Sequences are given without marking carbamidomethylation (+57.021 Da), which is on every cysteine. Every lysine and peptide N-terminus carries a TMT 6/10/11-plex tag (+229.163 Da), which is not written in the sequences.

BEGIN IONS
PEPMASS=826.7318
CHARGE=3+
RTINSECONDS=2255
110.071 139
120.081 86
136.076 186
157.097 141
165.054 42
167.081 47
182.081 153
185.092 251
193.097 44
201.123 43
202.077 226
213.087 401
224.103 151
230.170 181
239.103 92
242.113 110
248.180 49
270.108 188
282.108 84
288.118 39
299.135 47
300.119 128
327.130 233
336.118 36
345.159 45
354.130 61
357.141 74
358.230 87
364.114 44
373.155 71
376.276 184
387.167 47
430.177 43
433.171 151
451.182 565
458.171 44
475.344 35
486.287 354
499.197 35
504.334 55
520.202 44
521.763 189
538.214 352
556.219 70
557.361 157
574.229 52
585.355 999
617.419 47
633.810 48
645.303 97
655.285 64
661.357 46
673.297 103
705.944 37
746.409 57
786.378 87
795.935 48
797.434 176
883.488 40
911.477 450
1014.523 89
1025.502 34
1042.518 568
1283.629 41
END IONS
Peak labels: y1+ +Y at 182.081 | y2+ +G at 239.103 | y3+ +D at 354.130 | y4+ +P at 451.182 | y5+ +S at 538.214 | b1+ +Q at 358.230 | b2+ +Q at 486.287 | b3+ +V at 585.355 | b5+ +PD at 797.434 | b6+ +N at 911.477 | b7+ +M at 1042.518 | b10+ +PSG at 1283.629 | y3-H2O+ at 336.118 | y4-H2O+ at 433.171 | y5-H2O+ at 520.202 | a3+ at 557.361 | a6+ at 883.488 | a7+ at 1014.523 | internal GV at 157.097 | internal PS-H2O at 167.081 | internal PS at 185.092 | internal IS at 201.123 | internal PD at 213.087 | internal PSG-H2O at 224.103 | internal PSG at 242.113 | internal PDG at 270.108 | internal SPD-H2O at 282.108 | internal SPD at 300.119 | internal PDN at 327.130 | internal SPDG at 357.141 | internal MPSG at 373.155 | internal NMPS at 430.177 | internal PDNM at 458.171 | imm Y at 136.076 | tag ion at 230.170
Matches:
* QQVPDNMPSGMGSGVIISPDGY	very strong, 99%
PTMs: only the fixed ones | Elemental formula: C103[13C]4H169N26[15N]O36S2 | Theoretical neutral mass: 2477.1770 Da | Share of listed intensity explained: 76% | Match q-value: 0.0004 | Specificity: one end was not made by the enzyme

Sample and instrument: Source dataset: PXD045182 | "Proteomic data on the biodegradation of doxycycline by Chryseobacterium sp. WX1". The sample was obtained from Chryseobacterium sp. P567. Recorded for this sample: strain: WX1; material: cells; time: 24 h; medium: doxycycline degradation medium. Digestion protease: trypsin. Tandem mass spectra were obtained on Orbitrap Exploris 480 by means of HCD fragmentation.